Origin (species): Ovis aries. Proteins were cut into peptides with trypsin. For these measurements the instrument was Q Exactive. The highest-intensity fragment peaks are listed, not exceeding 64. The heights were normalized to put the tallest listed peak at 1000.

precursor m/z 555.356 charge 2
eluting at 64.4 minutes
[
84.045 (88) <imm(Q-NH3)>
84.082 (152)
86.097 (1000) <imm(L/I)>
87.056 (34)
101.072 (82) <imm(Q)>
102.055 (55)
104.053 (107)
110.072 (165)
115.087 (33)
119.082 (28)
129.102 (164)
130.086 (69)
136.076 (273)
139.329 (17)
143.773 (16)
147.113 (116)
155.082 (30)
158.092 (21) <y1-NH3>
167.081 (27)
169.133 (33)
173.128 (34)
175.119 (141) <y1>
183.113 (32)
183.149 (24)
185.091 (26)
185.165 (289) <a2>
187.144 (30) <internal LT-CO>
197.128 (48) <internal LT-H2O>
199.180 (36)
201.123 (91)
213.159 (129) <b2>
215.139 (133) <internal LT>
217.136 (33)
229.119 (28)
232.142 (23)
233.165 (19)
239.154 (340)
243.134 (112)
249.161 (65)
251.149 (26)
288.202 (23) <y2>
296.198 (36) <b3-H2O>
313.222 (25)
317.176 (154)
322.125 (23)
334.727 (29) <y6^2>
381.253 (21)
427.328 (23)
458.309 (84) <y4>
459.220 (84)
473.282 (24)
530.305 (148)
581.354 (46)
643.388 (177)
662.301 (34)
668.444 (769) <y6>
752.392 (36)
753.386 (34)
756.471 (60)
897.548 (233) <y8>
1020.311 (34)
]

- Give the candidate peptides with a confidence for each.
  VLTQPLGLLR - almost certain

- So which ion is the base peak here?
  Identity of m/z 86.097: imm(L/I) - the immonium ion of leucine or isoleucine.

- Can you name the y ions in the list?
  y1, y2, y4, y6 and y8.